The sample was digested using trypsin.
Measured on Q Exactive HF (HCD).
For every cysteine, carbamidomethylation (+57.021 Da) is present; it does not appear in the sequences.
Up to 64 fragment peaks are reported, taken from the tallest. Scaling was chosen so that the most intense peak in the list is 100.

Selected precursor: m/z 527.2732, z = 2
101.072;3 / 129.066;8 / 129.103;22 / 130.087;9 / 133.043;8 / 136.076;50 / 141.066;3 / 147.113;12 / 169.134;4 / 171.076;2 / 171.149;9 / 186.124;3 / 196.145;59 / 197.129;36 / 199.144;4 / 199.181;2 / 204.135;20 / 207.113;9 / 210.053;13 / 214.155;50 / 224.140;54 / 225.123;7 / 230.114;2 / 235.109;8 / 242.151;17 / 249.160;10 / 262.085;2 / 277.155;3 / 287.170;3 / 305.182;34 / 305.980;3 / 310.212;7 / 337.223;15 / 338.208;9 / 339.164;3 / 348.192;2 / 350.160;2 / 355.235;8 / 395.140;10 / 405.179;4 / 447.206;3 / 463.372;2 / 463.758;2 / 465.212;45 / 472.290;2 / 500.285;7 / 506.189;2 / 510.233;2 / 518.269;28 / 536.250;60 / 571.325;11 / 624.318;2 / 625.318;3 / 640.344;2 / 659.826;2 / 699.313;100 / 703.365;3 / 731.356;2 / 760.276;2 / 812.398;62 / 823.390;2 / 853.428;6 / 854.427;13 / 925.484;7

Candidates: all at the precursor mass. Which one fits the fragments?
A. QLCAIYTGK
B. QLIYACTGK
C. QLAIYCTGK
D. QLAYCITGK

B, peptide QLIYACTGK. The b and y ions that match come to 6 for A, 11 for B, 7 for C and 6 for D.

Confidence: almost certain
Fragment ions:
699.313	y6
812.398	y7
536.250	y5
224.140	b2-H2O
136.076	Y immonium
214.155	a2
465.212	y4
305.182	y3
518.269	precursor-H2O++
129.103	y1-H2O
204.135	y2
242.151	b2
337.223	b3-H2O
147.113	y1
571.325	b5-H2O
395.140	internal YAC
249.160	internal IY-CO
207.113	internal YA-CO
130.087	y1-NH3
338.208	b3-NH3
133.043	C(cam) immonium
235.109	internal YA
355.235	b3
500.285	b4-H2O
925.484	y8
225.123	b2-NH3
447.206	y4-H2O
186.124	y2-H2O
277.155	internal IY
101.072	a1
287.170	y3-H2O
348.192	internal IYA
350.160	y6++
731.356	b6-H2O
262.085	internal CT